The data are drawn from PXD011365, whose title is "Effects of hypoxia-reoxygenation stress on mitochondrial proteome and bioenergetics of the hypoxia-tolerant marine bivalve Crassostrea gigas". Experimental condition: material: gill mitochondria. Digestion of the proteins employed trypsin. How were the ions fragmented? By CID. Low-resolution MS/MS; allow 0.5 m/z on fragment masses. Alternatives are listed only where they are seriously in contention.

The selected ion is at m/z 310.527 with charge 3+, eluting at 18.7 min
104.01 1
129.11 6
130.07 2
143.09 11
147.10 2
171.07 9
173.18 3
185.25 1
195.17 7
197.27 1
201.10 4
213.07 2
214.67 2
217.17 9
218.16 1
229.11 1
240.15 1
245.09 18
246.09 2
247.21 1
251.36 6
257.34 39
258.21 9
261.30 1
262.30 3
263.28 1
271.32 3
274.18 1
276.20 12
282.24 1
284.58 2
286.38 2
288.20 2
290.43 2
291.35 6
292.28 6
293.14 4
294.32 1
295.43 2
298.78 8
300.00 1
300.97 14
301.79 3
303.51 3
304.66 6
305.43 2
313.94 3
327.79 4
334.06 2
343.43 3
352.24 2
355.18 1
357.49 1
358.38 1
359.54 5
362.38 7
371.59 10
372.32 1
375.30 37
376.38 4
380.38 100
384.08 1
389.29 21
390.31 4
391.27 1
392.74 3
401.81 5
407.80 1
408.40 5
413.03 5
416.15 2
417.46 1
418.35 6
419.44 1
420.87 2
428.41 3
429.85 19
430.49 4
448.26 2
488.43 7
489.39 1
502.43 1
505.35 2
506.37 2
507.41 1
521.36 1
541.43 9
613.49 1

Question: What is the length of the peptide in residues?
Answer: 8 residues in total.

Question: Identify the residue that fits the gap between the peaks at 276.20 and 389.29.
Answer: Observed difference: 113.09. Matching residue: leucine or isoleucine (L/I). Residue mass: 113.08.

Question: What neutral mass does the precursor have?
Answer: 928.559 Da. Working: subtract the proton mass 1.00728 from the m/z, then multiply by 3.

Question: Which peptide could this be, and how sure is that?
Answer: AVKEILEK
Estimated confidence: 0.99
Could also be: none close

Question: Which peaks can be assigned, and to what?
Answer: 147.10 y1 | 276.20 y2 | 389.29 y3 | 380.38 y6(2+) | 429.85 y7(2+) | 171.07 b2 | 428.41 b4 | 541.43 b5 | 143.09 a2 | 390.31 y3 isotope

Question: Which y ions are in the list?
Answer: y1, y2, y3, y6 and y7.

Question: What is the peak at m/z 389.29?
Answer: The signal at m/z 389.29 corresponds to y3, namely the last 3 residues (LEK), charge 1+.

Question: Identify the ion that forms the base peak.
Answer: Peak at m/z 380.38, assigned y6(2+): the last 6 residues (KEILEK), charge 2+.

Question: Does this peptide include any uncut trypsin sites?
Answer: 1, after K3.